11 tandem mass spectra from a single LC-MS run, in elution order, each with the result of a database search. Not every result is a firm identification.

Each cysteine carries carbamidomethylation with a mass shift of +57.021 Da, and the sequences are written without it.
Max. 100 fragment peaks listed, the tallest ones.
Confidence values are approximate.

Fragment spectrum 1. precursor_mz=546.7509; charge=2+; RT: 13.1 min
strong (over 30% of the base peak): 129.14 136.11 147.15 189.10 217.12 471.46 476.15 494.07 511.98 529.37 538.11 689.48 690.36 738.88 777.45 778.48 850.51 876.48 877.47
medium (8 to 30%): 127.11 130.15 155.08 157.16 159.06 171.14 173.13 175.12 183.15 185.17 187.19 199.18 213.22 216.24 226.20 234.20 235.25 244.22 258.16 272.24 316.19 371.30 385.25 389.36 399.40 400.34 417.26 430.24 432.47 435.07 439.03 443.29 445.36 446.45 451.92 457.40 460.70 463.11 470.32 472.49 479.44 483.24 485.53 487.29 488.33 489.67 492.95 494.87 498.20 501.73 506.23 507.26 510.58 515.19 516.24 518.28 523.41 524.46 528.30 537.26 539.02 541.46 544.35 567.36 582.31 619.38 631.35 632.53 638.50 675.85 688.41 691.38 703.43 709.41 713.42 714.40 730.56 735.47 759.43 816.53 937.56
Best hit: SEVSGFDHSK [0.85]
Bonds covered: 6 of 9
Interpreted peaks: {"y(1)-H2O": 129.14, "y(1)": 147.15, "a(2)": 189.10, "b(2)-H2O": 199.18, "b(2)": 217.12, "y(2)": 234.20, "b(3)": 316.19, "y(3)": 371.30, "b(4)-H2O": 385.25, "y(7)++": 389.36, "precursor-H2O++": 538.11, "y(6)": 690.36, "y(6) isotope": 691.38, "y(7)-H2O": 759.43, "y(7)": 777.45, "y(7) isotope": 778.48, "y(8)": 876.48, "y(8) isotope": 877.47}

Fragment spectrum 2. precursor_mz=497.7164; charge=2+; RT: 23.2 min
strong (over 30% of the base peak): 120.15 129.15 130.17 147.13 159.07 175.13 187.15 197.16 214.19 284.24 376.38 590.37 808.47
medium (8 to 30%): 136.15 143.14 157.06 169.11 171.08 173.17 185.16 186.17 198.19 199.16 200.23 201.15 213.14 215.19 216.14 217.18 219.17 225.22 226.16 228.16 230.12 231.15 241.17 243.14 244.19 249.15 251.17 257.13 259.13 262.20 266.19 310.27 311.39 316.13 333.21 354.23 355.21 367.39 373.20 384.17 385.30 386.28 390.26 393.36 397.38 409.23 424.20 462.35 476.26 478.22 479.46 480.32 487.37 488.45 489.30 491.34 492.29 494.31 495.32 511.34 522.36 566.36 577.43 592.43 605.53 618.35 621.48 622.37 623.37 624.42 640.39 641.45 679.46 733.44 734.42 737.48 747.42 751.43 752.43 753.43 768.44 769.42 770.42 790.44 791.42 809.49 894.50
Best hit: no peptide assigned

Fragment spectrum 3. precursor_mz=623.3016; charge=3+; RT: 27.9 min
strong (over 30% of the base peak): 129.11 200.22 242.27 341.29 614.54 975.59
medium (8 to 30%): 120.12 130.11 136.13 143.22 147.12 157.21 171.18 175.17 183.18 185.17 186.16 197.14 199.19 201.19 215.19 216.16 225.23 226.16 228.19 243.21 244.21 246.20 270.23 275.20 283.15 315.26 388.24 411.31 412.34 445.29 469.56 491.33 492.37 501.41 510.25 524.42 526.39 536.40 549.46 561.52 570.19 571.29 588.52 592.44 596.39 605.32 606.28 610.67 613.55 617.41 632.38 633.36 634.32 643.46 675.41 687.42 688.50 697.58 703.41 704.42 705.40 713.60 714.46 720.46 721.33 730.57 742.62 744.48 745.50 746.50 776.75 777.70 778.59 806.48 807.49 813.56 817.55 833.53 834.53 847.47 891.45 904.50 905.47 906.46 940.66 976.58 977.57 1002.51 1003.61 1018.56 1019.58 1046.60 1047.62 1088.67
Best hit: no peptide assigned

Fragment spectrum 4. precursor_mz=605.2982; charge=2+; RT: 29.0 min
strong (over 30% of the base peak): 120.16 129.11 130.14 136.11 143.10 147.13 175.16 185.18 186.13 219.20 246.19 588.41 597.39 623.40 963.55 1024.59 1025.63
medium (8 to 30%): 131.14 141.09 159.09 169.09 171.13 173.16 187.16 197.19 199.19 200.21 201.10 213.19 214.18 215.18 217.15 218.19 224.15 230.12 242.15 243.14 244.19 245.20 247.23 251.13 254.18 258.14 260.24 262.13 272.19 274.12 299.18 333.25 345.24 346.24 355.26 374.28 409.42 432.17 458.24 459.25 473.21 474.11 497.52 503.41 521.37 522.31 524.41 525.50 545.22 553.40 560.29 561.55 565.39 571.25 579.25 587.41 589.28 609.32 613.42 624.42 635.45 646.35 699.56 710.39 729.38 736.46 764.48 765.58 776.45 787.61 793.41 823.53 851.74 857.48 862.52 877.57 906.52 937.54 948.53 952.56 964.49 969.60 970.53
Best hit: FVTGGCDNLVK [0.80]
Interpreted peaks: {"y(1)-H2O": 129.11, "y(1)": 147.13, "a(2)": 219.20, "y(2)": 246.19, "b(2)": 247.23, "y(5)": 588.41, "y(8)": 862.52, "y(9)": 963.55}

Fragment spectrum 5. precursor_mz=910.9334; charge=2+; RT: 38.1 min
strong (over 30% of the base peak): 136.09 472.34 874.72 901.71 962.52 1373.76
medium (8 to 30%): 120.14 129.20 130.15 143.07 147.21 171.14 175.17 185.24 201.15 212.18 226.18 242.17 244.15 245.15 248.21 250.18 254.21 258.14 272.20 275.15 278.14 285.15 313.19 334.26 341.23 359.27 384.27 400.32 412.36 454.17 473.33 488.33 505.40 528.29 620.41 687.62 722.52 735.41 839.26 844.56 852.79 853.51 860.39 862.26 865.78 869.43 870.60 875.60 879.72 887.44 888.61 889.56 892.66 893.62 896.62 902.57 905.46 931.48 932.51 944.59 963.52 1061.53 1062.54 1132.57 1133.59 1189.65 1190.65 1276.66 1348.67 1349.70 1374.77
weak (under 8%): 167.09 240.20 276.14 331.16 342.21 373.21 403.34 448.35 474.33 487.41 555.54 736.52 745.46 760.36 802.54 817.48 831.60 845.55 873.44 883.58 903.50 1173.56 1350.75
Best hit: AVYNPSGAVGGLDDQETK [0.99]
Bonds covered: 14 of 17
Interpreted peaks: {"y(1)-H2O": 129.20, "Imm-Y": 136.09, "y(1)": 147.21, "b(2)": 171.14, "y(2)": 248.21, "b(3)": 334.26, "y(3)-H2O": 359.27, "b(4)": 448.35, "y(4)-H2O": 487.41, "y(4)-NH3": 488.33, "y(4)": 505.40, "b(5)-NH3": 528.29, "y(5)": 620.41, "y(14)++": 687.62, "y(6)": 735.41, "y(6) isotope": 736.52, "b(8)": 760.36, "y(8)-H2O": 887.44, "precursor-H2O++": 901.71, "y(8)": 905.46, "y(9)": 962.52, "y(9) isotope": 963.52, "y(10)": 1061.53, "y(10) isotope": 1062.54, "y(11)": 1132.57, "y(11) isotope": 1133.59, "a(13)": 1173.56, "y(12)": 1189.65, "y(12) isotope": 1190.65, "y(13)": 1276.66, "y(14)": 1373.76, "y(14) isotope": 1374.77}

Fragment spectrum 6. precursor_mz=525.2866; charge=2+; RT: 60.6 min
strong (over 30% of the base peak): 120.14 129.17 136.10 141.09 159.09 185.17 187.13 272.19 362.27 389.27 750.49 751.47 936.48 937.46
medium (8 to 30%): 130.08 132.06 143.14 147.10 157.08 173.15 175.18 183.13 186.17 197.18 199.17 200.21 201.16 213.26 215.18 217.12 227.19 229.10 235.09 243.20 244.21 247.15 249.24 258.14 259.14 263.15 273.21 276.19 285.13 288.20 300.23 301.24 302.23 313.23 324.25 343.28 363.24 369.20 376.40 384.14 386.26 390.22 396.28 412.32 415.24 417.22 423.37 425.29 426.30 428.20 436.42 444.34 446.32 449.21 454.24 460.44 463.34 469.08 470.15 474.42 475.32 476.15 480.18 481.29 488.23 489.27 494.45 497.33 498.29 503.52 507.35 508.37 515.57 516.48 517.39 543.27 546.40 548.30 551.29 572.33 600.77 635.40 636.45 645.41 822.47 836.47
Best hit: LWDFVLEK [0.98]
Bonds covered: 6 of 7
Interpreted peaks: {"Imm-F": 120.14, "y(1)-H2O": 129.17, "y(1)": 147.10, "Imm-W": 159.09, "y(2)-H2O": 258.14, "a(2)": 272.19, "y(2)": 276.19, "b(2)": 300.23, "y(3)": 389.27, "y(3) isotope": 390.22, "b(3)": 415.24, "precursor-H2O++": 516.48, "y(5)": 635.40, "y(5) isotope": 636.45, "y(6)": 750.49, "y(6) isotope": 751.47, "y(7)": 936.48}

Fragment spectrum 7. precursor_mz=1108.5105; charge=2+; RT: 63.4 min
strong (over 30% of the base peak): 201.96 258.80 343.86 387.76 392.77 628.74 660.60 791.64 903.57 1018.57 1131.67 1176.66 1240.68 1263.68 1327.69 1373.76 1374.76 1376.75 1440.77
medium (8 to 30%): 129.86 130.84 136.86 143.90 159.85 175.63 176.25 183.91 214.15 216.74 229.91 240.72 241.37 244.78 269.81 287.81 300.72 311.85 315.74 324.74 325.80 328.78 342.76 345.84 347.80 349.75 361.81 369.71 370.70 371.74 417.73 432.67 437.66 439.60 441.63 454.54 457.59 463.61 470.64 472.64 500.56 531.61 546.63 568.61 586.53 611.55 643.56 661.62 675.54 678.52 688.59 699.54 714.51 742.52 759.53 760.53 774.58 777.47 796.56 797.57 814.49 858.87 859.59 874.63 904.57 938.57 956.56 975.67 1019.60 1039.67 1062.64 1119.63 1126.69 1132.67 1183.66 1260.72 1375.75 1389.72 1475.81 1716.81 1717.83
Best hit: LSGIEPDDEELDEVEELER [0.90]
Bonds covered: 8 of 18
Interpreted peaks: {"y(5)": 675.54, "y(6)": 774.58, "y(7)": 903.57, "y(7) isotope": 904.57, "b(9)-H2O": 938.57, "b(9)": 956.56, "y(8)": 1018.57, "y(8) isotope": 1019.60, "y(9)": 1131.67, "y(9) isotope": 1132.67, "y(10)": 1260.72, "y(11)": 1389.72, "y(14)": 1716.81, "y(14) isotope": 1717.83}

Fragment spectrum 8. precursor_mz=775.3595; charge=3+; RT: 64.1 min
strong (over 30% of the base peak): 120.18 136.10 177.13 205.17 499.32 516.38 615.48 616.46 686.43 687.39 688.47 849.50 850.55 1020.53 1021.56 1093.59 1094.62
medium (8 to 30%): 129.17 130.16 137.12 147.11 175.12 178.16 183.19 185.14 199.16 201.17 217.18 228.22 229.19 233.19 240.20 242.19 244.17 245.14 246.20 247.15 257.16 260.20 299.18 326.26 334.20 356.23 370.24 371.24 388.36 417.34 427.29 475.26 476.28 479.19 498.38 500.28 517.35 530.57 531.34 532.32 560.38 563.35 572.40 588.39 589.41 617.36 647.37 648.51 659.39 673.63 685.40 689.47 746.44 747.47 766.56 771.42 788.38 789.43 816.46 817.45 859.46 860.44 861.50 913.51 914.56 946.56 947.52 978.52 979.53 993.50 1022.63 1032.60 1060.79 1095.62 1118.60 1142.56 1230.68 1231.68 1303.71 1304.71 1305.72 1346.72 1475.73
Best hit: DAENDDM(ox)LTPIDYAQLDQIK [0.60]
Interpreted peaks: {"y(1)-H2O": 129.17, "Imm-Y": 136.10, "y(1)": 147.11, "y(2)-H2O": 242.19, "y(2)": 260.20, "y(3)-H2O": 370.24, "y(3)": 388.36, "y(8)": 978.52, "b(9)": 1021.56, "b(9) isotope": 1022.63, "y(9)": 1093.59, "b(10)": 1118.60, "b(11)": 1231.68, "y(11)": 1303.71, "b(12)": 1346.72}

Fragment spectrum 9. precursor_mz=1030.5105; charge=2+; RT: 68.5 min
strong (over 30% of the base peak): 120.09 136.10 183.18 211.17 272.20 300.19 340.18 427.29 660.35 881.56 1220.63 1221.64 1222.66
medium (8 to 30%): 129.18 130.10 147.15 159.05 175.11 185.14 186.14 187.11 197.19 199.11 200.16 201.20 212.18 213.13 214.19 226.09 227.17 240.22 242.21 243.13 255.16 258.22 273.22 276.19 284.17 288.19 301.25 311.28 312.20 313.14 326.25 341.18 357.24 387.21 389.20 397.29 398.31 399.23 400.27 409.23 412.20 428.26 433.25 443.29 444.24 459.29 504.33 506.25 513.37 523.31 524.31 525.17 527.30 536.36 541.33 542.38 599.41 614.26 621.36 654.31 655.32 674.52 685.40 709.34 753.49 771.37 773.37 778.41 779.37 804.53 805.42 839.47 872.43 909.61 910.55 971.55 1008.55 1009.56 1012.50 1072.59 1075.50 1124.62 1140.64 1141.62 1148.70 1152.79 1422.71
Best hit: WLPLESNPDVMNQFIEK [0.99]
Bonds covered: 10 of 16
Interpreted peaks: {"Imm-F": 120.09, "y(1)-H2O": 129.18, "y(1)": 147.15, "a(2)": 272.20, "y(2)": 276.19, "b(2)": 300.19, "y(3)": 389.20, "b(3)": 397.29, "y(4)": 536.36, "b(5)-H2O": 621.36, "y(6)": 778.41, "y(7)": 909.61, "y(8)": 1008.55, "y(10)": 1220.63}

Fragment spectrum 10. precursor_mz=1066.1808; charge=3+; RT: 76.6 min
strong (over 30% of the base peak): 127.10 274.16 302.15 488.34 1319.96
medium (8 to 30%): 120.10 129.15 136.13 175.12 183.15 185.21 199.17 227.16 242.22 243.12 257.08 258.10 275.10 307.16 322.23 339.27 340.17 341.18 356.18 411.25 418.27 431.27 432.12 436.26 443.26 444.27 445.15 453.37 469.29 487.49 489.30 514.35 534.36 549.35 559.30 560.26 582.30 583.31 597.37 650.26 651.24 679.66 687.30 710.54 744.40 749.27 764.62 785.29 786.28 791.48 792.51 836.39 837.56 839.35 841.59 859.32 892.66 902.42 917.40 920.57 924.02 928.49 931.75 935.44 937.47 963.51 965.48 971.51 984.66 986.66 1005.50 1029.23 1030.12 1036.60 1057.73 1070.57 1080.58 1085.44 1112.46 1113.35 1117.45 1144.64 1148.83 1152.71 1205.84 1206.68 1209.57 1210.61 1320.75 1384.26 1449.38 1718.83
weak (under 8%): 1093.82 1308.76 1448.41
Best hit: unassigned

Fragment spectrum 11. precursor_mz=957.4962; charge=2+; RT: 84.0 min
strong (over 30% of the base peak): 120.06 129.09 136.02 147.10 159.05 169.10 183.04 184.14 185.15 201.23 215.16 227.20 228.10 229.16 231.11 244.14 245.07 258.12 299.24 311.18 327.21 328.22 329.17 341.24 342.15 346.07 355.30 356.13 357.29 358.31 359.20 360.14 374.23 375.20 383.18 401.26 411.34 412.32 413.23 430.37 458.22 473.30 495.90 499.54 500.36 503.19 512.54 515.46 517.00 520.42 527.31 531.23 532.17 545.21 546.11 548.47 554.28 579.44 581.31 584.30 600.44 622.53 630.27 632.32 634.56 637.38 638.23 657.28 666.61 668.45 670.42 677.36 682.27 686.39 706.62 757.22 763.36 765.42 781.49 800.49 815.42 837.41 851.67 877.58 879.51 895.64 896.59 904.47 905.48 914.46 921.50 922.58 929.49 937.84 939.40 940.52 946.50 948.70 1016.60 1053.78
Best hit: no confident match

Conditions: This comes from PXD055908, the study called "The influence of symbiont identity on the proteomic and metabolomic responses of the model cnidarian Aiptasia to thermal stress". Derived from Exaiptasia diaphana. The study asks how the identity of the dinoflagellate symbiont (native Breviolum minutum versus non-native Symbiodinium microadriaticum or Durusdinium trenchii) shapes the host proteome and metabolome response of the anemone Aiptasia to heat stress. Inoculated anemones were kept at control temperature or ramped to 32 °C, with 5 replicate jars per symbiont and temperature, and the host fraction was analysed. Host fraction separated from symbionts by centrifugation, freeze-dried; proteins from metabolite-extraction pellet by filter-aided prep (SDC, reduction, alkylation, trypsin), C18 desalting; nanoLC C18 gradient, Orbitrap Fusion Lumos DDA top-20 HCD, ion-trap MS2. Conditions of this sample: material: host tissue fraction (symbionts removed). The proteins had been digested by trypsin. Note that the data were acquired on Orbitrap Fusion Lumos with HCD fragmentation. Fragment masses are of low resolution, good to about 0.5 m/z.